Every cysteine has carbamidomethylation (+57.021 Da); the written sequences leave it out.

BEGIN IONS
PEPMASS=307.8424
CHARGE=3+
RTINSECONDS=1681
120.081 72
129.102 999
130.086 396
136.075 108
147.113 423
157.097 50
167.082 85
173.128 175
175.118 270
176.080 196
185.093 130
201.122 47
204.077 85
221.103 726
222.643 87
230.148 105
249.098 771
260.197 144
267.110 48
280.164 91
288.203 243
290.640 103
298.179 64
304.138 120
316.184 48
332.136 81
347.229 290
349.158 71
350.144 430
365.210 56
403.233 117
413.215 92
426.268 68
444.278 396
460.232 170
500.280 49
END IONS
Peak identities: 147.113: y1 | 260.197: y2 | 444.278: y4 | 222.643: y4 2+ | 129.102: y1-H2O | 130.086: y1-NH3 | 426.268: y4-H2O | 460.232: b3-H2O | 136.075: Y immonium
What it could be:
- KWYSPIK	likely, 75%
- KWYPSIK	unlikely, 5%

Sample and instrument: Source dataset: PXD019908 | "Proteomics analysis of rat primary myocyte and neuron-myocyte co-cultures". Biological source: Rattus norvegicus. Digestion of the proteins employed trypsin. The peptides were measured on Q Exactive.